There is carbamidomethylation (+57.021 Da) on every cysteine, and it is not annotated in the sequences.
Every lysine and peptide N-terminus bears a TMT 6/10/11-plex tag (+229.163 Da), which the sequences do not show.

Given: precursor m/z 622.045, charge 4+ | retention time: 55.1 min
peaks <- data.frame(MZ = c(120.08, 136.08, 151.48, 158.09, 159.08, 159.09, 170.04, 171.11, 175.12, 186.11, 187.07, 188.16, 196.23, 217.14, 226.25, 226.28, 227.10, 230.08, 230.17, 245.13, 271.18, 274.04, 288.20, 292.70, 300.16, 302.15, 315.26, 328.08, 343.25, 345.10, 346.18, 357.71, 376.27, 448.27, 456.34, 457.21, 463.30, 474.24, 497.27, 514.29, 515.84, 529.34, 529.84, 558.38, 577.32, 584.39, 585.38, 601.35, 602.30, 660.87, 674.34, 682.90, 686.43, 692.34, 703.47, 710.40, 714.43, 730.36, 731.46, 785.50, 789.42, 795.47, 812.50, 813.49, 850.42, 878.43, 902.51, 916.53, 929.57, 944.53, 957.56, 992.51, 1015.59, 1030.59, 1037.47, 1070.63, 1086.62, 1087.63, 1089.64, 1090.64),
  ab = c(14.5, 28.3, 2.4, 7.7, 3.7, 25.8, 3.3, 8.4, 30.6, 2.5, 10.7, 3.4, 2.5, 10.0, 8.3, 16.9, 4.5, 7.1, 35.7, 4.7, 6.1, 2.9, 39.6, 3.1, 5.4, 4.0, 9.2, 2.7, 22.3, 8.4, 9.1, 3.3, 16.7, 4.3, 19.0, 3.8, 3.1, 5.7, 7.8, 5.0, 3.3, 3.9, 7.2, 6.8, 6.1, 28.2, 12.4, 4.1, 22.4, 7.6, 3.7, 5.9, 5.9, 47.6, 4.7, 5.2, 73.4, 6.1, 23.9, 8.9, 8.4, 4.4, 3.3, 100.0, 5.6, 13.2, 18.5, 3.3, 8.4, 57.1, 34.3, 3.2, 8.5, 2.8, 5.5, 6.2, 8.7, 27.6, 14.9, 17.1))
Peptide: AFEDWLNDDLGSYQGAQGNR 99%
Modifications: only the fixed ones
Theoretical neutral mass: 2484.1509 Da
Bond coverage: 9 of 19
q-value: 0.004
Protein: ADP-ribosylation factor GTPase-activating protein 1 (ARFGAP1, Q8N6T3)
Organism: Homo sapiens
Measured neutral mass: 2484.151 Da
Residues the ladder does not order: A1-F2, W5-L10, G11-Y13, G15-A16, G18-N19
Fragment matches:
120.08 immonium F
136.08 immonium Y
158.09 y1-NH3+
159.09 immonium W
175.12 y1+
230.17 intact tag
345.10 internal-NDD
346.18 y3+
448.27 b2+
457.21 y4-NH3+
474.24 y4+
577.32 b3+
602.30 y6+
692.34 b4+
730.36 y7+
1037.47 y10+

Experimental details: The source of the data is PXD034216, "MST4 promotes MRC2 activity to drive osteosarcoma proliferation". The sample under study is from Homo sapiens. Experimental condition: strain: SaOS-2; material: osteosarcoma cells; tmt mix: MST4 overexpression and empty vector control, three replicates each. The protease here was trypsin. Precursors were fragmented using HCD; instrument: Orbitrap Fusion.